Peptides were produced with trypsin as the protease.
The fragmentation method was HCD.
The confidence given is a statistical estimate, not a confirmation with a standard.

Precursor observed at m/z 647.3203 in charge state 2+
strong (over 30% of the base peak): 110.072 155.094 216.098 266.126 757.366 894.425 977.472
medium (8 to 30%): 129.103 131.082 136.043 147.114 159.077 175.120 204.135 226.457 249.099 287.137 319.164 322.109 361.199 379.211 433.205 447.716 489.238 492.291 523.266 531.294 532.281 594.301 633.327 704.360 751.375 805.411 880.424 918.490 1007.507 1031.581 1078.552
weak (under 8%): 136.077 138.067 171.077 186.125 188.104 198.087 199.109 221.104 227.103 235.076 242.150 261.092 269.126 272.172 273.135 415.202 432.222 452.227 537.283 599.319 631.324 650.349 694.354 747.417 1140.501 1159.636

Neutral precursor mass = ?
With 1.00728 as the proton mass, (m/z − 1.00728) × 2 = 1292.626 Da.

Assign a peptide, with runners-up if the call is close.
NTALHYAAGYGR (confidence 0.99)

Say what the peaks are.
y1+ (175.120), y4+ (452.227), y5+ (523.266), y6+ (594.301), y7+ (757.366), y8+ (894.425), y8++ (447.716), y9+ (1007.507), y10+ (1078.552), b2+ (216.098), b3+ (287.137), b5+ (537.283), b2-H2O+ (198.087), b3-H2O+ (269.126), a2+ (188.104), immonium H (110.072), immonium Y (136.077)

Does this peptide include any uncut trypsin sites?
Missed cleavages: none.

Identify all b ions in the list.
b2, b3 and b5.